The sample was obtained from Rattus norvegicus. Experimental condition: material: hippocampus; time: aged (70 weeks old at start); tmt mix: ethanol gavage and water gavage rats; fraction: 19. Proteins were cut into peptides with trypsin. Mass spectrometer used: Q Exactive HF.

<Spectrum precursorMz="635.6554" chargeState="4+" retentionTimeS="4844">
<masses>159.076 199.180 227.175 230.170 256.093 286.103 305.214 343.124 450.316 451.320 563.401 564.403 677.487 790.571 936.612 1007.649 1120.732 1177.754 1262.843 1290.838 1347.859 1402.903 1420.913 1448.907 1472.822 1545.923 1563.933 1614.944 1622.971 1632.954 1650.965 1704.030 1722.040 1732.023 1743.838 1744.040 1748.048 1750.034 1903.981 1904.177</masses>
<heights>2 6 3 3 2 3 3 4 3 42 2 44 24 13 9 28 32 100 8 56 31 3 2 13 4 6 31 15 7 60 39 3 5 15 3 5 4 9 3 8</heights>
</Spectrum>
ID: (tmtpro)-K(tmtpro)GAAALGIGTDSVILIK(tmtpro)
Certainty: secure, 99%
Could also be: n/a
Modifications: a TMTpro tag on the N-terminus, a TMTpro tag on K1 and a TMTpro tag on K17
Elemental formula: C97[13C]21H206N22[15N]6O31
Calculated mass: 2538.5930 Da
Precursor mass error: -0.2 ppm
Intensity explained: 90%
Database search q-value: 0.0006
Protein match: Glutamate decarboxylase 2 (Gad2, Q05683)
Residues: 287-303
Protein's organism: Rattus norvegicus
Measured neutral mass: 2538.592 Da
Order not fixed by the main ion series: K1-A4
Fragment assignments: int. GT (159.076), int. IL-CO (199.180), int. IL (227.175), whole tag (305.214), y1+ (451.320), y2+ (564.403), y3+ (677.487), y4+ (790.571), b4+ (936.612), b5+ (1007.649), b6+ (1120.732), b7+ (1177.754), a8+ (1262.843), b8+ (1290.838), b9+ (1347.859), a10+ (1420.913), b10+ (1448.907), b11-H2O+ (1545.923), b11+ (1563.933), a12+ (1622.971), b12-H2O+ (1632.954), b12+ (1650.965), a13+ (1722.040), b13-H2O+ (1732.023), b13+ (1750.034)